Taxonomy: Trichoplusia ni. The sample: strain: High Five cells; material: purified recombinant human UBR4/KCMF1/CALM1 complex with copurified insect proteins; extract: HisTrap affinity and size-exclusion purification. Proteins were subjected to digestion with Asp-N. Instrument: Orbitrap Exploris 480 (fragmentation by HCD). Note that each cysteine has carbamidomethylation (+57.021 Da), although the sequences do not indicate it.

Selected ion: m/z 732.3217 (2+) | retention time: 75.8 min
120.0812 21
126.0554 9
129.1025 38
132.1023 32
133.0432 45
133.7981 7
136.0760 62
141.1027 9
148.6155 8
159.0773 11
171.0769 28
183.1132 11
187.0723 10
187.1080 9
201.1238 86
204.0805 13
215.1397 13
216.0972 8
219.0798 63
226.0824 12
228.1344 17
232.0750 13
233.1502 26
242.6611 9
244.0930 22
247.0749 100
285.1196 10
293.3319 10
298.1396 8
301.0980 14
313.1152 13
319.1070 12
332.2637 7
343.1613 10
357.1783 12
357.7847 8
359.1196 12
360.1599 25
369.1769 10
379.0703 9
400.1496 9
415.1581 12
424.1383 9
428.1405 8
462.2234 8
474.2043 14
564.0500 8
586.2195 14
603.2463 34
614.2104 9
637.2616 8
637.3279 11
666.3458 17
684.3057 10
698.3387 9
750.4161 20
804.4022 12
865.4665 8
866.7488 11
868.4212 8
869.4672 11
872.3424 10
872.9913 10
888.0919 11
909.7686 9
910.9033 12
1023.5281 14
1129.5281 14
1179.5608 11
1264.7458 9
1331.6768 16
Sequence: DMINEVDADGNGTI
P(correct): 0.90
Modified residues: none; Calculated monoisotopic mass: 1462.6246 Da; Precursor error: +2.9 ppm; Explained intensity: 32%; Bond coverage: 6 of 13; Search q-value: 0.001; Species: Trichoplusia ni; Neutral mass: 1462.629 Da
Annotation: 247.0749 -> b2 | 219.0798 -> a2 | 603.2463 -> b5 | 132.1023 -> y1 | 233.1502 -> y2 | 360.1599 -> b3 | 244.0930 -> int. ADG | 474.2043 -> b4 | 586.2195 -> b5-NH3 | 215.1397 -> y2-H2O | 357.1783 -> int. INE | 359.1196 -> int. DADG | 343.1613 -> int. NEV | 684.3057 -> b6-H2O